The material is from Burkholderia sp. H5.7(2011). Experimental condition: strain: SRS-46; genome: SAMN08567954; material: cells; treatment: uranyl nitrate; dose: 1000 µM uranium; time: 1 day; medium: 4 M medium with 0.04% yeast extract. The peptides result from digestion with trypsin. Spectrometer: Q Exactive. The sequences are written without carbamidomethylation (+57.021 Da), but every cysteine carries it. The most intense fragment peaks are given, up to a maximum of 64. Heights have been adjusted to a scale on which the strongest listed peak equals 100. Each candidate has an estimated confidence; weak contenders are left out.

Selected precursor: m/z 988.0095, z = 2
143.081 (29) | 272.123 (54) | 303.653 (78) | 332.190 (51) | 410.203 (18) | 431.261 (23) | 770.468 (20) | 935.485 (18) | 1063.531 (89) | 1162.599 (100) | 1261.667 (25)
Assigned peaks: 332.190: y3 +GQK, 431.261: y4 +V, 935.485: y8, 1063.531: y10 +GA, 1162.599: y11 +V, 1261.667: y12 +V, 143.081: b2 +AA, 272.123: b3 +E
Candidate sequences:
- AAELSNGAVVGADLFEVGQK [fairly high]
PTMs: none | Theoretical neutral mass: 1974.0058 Da | Error: -0.7 ppm | Protein match: Large ribosomal subunit protein uL3 (rplC, A0A081V0Y6) | Residues: 90-109 | Precursor neutral mass: 1974.004 Da